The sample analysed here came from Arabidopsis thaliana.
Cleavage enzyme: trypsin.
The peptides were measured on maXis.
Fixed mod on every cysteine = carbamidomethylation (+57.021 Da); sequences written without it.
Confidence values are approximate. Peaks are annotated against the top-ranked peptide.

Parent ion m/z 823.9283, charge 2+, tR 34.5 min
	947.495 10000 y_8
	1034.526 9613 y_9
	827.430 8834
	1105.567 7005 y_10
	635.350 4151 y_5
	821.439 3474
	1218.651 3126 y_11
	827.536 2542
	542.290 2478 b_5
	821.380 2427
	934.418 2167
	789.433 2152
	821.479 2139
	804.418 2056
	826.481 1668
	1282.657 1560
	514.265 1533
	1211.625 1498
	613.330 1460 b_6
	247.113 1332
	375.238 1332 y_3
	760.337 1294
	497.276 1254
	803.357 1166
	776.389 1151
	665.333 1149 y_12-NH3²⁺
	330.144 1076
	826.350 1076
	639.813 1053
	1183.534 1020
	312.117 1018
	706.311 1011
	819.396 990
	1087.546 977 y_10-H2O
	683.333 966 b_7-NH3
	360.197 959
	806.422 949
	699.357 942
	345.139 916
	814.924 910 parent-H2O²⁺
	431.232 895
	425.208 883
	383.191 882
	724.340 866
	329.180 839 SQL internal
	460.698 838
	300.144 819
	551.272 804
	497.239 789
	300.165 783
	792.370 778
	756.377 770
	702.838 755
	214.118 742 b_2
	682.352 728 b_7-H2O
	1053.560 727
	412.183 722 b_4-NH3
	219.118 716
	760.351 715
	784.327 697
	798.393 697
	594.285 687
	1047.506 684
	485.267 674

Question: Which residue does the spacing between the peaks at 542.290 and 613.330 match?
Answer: The difference is 71.040, which corresponds to alanine (A), residue mass 71.037.

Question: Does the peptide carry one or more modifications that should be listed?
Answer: No modification to report.

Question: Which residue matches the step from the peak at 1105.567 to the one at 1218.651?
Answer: The residue matching the gap of 113.084 is leucine or isoleucine (L/I), residue mass 113.084.

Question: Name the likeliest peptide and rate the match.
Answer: VNSQLASPSQPYSLR, confident

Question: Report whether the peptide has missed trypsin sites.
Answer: There are none.

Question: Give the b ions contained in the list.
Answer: b2, b5 and b6.

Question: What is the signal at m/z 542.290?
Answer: m/z 542.290 corresponds to b_5, i.e. the first 5 residues (VNSQL), charge 1+.

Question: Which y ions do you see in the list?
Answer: y3, y5, y8, y9, y10 and y11.